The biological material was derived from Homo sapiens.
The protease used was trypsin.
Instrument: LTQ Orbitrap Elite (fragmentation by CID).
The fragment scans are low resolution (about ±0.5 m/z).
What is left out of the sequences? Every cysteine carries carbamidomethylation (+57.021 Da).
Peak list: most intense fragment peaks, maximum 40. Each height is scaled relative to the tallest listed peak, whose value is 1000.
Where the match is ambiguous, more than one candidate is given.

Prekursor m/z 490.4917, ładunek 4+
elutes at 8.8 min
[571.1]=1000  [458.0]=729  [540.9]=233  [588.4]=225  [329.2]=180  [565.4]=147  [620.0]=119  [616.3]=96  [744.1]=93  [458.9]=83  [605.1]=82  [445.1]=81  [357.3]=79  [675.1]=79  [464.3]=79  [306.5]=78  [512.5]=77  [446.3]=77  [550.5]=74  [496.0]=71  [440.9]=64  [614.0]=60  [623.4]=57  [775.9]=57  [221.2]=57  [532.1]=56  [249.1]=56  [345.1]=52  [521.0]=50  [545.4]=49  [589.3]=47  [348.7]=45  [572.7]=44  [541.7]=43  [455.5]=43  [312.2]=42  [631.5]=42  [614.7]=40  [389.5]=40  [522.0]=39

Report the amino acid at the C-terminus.
Arginine (R)

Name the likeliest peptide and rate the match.
  TFSHDYKGSTSHHLVSR (prob. 99%)

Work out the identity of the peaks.
540.9 y10++ | 605.1 y11++ | 458.0 y12+++ | 744.1 y13++ | 571.1 y15+++ | 620.0 y16+++ | 249.1 b2 | 588.4 b5 | 221.2 a2 | 589.3 b5 iso1

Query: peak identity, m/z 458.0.
The peak at m/z 458.0 is assigned to y12+++, which represents the last 12 residues (YKGSTSHHLVSR), charge 3+.